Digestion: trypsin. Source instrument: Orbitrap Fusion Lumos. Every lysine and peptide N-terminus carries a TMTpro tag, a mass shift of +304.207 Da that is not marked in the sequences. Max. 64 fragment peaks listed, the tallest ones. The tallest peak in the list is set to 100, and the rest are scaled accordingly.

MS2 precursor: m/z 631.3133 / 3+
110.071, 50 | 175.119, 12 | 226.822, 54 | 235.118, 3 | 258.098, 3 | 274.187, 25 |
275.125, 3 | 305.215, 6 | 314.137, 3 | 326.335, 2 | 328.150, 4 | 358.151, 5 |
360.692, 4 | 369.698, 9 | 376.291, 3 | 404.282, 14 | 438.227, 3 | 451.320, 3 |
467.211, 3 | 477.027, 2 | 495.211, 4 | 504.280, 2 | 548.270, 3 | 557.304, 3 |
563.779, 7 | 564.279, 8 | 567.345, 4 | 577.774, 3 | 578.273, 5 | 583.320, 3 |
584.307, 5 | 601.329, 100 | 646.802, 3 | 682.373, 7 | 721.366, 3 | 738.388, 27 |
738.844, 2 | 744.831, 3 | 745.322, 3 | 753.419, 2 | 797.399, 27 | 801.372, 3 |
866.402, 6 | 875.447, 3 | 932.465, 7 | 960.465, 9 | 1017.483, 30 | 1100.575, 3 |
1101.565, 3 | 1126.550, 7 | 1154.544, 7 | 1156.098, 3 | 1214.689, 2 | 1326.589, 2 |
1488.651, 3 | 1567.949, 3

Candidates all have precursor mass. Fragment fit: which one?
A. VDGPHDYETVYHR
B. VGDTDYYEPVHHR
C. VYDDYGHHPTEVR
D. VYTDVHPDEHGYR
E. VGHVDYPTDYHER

Answer C: VYDDYGHHPTEVR.

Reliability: confident, 99%
Identified fragments:
* 110.071 = immonium H
* 175.119 = y(1)
* 235.118 = HP internal
* 274.187 = y(2)
* 275.125 = HH internal
* 305.215 = whole tag
* 328.150 = PTE internal
* 358.151 = YGH internal
* 360.692 = y(6)-H2O^2
* 369.698 = y(6)^2
* 376.291 = a(1)
* 404.282 = b(1)
* 438.227 = y(7)^2
* 495.211 = YGHH internal
* 504.280 = y(4)
* 548.270 = y(9)^2
* 567.345 = b(2)
* 577.774 = b(7)^2
* 583.320 = y(5)-H2O
* 584.307 = y(5)-NH3
* 601.329 = y(5)
* 682.373 = b(3)
* 721.366 = y(6)-NH3
* 738.388 = y(6)
* 744.831 = y(12)^2
* 797.399 = b(4)
* 875.447 = y(7)
* 932.465 = y(8)
* 960.465 = b(5)
* 1017.483 = b(6)
* 1126.550 = a(7)
* 1154.544 = b(7)
* 1488.651 = y(12)